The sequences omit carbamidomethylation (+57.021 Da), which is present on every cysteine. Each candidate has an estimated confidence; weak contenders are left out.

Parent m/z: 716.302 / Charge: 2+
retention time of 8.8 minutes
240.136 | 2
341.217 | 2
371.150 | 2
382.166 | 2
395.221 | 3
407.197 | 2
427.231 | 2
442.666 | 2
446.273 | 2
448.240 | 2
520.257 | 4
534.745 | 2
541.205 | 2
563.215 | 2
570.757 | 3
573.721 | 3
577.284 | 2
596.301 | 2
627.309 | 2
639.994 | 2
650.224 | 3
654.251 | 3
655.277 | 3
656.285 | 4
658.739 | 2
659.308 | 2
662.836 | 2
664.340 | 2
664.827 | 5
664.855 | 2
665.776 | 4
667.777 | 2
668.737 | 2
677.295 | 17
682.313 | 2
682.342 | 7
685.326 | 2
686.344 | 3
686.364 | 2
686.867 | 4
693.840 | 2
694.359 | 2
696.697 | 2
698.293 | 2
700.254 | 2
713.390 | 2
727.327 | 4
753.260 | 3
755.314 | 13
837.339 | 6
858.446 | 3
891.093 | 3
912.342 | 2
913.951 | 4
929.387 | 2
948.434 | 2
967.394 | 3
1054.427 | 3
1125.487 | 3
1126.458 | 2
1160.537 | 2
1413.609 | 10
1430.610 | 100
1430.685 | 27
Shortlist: unidentified

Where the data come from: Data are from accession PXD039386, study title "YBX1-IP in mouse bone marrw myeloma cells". Taxonomy: Mus musculus. Recorded for this sample: material: bone marrow myeloma cells; treatment: immunoprecipitation with anti-YBX1 antibody; extract: YBX1 immunoprecipitate, in-gel trypsin digest. The proteins had been digested by trypsin. Which instrument and fragmentation? Q Exactive HF and CID.